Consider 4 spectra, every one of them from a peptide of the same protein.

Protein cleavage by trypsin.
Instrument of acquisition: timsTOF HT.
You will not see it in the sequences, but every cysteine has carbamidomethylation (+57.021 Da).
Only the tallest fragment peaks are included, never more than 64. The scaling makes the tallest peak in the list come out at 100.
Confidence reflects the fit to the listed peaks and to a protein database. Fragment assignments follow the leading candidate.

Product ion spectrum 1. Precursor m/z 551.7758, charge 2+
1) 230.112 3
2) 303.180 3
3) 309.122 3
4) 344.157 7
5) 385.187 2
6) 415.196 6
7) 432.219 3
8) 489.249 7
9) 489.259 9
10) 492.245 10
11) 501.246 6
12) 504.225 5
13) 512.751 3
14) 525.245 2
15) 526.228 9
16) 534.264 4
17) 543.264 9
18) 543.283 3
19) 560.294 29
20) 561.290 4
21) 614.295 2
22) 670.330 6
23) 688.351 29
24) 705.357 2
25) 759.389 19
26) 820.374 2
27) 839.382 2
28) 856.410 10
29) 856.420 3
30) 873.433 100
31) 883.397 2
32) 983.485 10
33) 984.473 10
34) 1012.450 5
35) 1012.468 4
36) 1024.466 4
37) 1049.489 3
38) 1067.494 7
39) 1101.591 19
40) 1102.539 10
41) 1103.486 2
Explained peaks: {"b2": 230.112, "y2": 303.180, "b3": 344.157, "b4": 415.196, "y3": 489.259, "y8^2": 501.246, "b5-H2O": 525.245, "b5-NH3": 526.228, "parent-NH3^2": 543.264, "y4": 560.294, "b6": 614.295, "y5": 688.351, "y6": 759.389, "y7-NH3": 856.410, "y7": 873.433, "y8-NH3": 984.473, "parent": 1102.539}
Plausible peptides:
- TQNAQAWQR [0.99]

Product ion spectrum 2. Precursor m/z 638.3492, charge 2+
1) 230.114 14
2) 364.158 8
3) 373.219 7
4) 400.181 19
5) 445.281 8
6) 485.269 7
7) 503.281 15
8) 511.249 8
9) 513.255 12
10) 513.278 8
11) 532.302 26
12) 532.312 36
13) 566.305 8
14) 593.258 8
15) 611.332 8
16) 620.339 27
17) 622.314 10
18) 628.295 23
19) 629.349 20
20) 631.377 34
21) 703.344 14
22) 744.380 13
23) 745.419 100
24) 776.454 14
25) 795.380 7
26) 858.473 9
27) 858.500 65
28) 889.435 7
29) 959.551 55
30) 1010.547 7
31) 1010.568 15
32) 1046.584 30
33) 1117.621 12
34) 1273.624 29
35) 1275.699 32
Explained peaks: {"b3": 230.114, "y8^2": 373.219, "b5-H2O": 400.181, "y5": 445.281, "y6": 532.312, "b7-NH3": 628.295, "parent-H2O^2": 629.349, "y7": 631.377, "b8": 744.380, "y8": 745.419, "y9": 858.500, "y10": 959.551, "y11": 1046.584, "y12": 1117.621}
Plausible peptides:
- TGASTINVSGLGAK [0.99]

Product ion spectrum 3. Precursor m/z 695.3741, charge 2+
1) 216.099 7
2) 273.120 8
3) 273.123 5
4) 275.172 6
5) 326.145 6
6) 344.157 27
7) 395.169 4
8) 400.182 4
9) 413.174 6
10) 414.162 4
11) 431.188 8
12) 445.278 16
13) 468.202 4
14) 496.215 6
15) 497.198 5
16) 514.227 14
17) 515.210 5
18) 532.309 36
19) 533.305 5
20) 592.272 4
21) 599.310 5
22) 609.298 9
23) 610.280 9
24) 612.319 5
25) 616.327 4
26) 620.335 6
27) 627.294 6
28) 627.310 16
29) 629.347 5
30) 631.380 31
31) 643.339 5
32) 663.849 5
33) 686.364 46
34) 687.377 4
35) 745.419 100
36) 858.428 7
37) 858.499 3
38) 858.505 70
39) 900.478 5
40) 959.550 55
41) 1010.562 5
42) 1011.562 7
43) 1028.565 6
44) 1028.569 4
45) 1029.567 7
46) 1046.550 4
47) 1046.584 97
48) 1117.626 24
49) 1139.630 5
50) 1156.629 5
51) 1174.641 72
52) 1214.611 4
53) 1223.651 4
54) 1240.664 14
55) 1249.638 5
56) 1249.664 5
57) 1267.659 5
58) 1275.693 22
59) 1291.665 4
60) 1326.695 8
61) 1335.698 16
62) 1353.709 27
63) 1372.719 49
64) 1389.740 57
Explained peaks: {"b2": 216.099, "b3": 273.120, "y3": 275.172, "b4-H2O": 326.145, "b4": 344.157, "b5-H2O": 413.174, "b5-NH3": 414.162, "b5": 431.188, "y5": 445.278, "b6-H2O": 514.227, "b6-NH3": 515.210, "y6": 532.309, "b7-H2O": 627.310, "y14-H2O^2": 629.347, "y7": 631.380, "parent-H2O^2": 686.364, "y8": 745.419, "b9": 858.428, "y9": 858.505, "y10": 959.550, "y11-H2O": 1028.569, "y11-NH3": 1029.567, "y11": 1046.584, "y12": 1117.626, "y13-H2O": 1156.629, "y13": 1174.641, "y14": 1275.693, "parent": 1389.740}
Plausible peptides:
- NTGASTINVSGLGAK [0.99]

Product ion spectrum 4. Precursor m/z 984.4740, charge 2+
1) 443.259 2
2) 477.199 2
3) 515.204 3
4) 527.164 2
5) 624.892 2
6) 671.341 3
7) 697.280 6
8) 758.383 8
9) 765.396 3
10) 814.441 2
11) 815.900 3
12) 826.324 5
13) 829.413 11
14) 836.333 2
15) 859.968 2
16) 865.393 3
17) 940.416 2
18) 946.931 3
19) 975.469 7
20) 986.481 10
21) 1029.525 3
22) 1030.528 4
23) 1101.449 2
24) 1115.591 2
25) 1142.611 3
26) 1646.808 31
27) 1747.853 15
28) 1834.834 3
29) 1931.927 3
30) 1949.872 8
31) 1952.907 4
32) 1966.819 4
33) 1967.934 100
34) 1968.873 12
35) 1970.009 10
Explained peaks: {"y4": 443.259, "YTPD internal": 477.199, "y6": 671.341, "b6": 697.280, "y7": 758.383, "b7": 826.324, "y8": 829.413, "parent-H2O^2": 975.469, "y10": 1029.525, "y11": 1142.611, "y15": 1646.808, "y16": 1747.853, "parent": 1967.934}
Plausible peptides:
- GYTPDYEISLASNNPQAK [0.99]

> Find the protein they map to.
Tail fiber protein (A0A6M4B7C7, Pseudomonas phage).

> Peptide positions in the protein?
GYTPDYEISLASNNPQAK (57-74), TQNAQAWQR (89-97), NTGASTINVSGLGAK (306-320), TGASTINVSGLGAK (307-320).

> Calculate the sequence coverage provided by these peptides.
Coverage 4% (42/987 residues).